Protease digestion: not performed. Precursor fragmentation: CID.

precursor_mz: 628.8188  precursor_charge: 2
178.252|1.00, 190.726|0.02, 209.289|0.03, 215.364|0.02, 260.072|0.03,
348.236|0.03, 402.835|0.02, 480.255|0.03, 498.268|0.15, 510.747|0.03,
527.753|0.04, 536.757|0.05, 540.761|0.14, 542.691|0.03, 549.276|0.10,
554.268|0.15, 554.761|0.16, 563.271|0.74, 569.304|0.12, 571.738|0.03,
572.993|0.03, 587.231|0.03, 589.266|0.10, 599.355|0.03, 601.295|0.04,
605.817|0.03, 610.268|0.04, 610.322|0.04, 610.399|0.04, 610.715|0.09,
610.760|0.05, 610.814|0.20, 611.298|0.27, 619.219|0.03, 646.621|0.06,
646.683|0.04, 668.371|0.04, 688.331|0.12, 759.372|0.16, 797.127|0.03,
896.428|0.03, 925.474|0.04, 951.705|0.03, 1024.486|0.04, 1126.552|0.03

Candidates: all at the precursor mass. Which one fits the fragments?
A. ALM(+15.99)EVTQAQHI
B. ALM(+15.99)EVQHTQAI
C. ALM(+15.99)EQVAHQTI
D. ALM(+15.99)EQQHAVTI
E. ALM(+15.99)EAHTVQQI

Answer: C

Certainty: confident
Marked peaks:
| m/z | ion |
|---|---|
| 498.268 | y4 |
| 569.304 | y5 |
| 668.371 | y6 |
| 925.474 | y8 |
| 536.757 | y9 2+ |
| 589.266 | b5 |
| 688.331 | b6 |
| 759.372 | b7 |
| 896.428 | b8 |
| 1024.486 | b9 |
| 563.271 | b10 2+ |
| 480.255 | y4-H2O |
| 527.753 | y9-H2O 2+ |
| 554.268 | b10-H2O 2+ |
| 554.761 | b10-NH3 2+ |